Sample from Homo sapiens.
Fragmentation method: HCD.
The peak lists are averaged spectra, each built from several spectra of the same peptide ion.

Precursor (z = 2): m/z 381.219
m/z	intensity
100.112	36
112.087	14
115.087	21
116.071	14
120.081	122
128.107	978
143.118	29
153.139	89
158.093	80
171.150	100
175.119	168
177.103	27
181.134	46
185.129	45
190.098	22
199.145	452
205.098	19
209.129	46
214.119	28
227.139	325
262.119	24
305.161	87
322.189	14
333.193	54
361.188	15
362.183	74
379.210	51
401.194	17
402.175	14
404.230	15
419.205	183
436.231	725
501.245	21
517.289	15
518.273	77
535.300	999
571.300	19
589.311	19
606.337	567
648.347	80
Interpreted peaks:
175.119	y1 +R
322.189	y2 +F
379.210	y3 +G
436.231	y4 +G
535.300	y5 +V
606.337	y6 +A
227.139	b2 +(+42.01)-IA
158.093	y1-NH3
305.161	y2-NH3
362.183	y3-NH3
419.205	y4-NH3
518.273	y5-NH3
589.311	y6-NH3
209.129	b2-H2O
128.107	a1
199.145	a2
177.103	int. GF-CO
205.098	int. GF
214.119	int. VGG
262.119	int. GGF
361.188	int. VGGF
112.087	immonium R-NH3
120.081	immonium F
Assignment: (+42.01)-IAVGGFR (confident, 99%)
Molecular formula: C35H56N10O9; Theoretical neutral mass: 760.4232 Da; Organism: Homo sapiens